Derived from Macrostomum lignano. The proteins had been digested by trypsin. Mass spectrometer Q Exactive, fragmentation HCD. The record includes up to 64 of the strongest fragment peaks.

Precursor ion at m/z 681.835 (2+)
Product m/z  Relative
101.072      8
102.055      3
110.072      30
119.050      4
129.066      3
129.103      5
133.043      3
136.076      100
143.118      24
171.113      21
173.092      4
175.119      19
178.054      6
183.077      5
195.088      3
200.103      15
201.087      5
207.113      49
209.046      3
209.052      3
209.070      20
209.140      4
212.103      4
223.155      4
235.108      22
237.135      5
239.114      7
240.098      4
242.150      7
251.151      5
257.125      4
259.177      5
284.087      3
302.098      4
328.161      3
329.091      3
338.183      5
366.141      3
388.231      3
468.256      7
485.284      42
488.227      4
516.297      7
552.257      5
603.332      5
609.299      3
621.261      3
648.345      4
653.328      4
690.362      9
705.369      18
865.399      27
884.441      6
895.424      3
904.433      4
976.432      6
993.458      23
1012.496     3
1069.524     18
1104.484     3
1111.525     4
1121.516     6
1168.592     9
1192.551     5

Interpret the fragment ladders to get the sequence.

The neutral mass of the precursor (m/z 681.835, 2+) is 1361.655 Da.

y series, C-terminal end first, starting from the mass of water plus a proton (19.018):
y1 175.119: +156.101 = R
y3 388.231: +213.112 = a gap consistent with G + R, or N + V
y4 485.284: +97.053 = P
y5 648.345: +163.061 = Y
y6 705.369: +57.024 = G
y7 865.399: +160.030 = C(+57.02)
y8 993.458: +128.059 = Q
y9 1121.516: +128.058 = Q
y10 1192.551: +71.035 = A
Interval from the last y ion to the full peptide (MH+): 170.11 = a gap consistent with A + V, or G + L/I

b ions, from the N-terminus, starting at a proton (1.007):
b2 171.113: +170.106 = a gap consistent with A + V, or G + L/I
b3 242.150: +71.037 = A

So far the sequence reads [170.106]AQQC(cam)GYP[213.112]R, with masses in place of the unread parts.

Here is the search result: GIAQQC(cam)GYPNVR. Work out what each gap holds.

170.106 = GI (calculated 170.106)
213.112 = NV (calculated 213.111)
Total: 1361.651 Da calculated, 1361.655 Da from the precursor.

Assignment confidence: confident
Peak identities: 136.08 [immonium Y], 485.28 [y4], 865.40 [y7], 143.12 [a2], 993.46 [y8], 171.11 [b2], 175.12 [y1], 705.37 [y6], 200.10 [internal AQ], 101.07 [immonium Q], 242.15 [b3], 468.26 [y4-17], 1121.52 [y9], 976.43 [y8-17], 1192.55 [y10], 648.35 [y5], 212.10 [internal PN], 257.13 [internal QQ], 653.33 [y11^2], 1104.48 [y9-17], 328.16 [internal AQQ], 388.23 [y3], 133.04 [immonium C(cam)]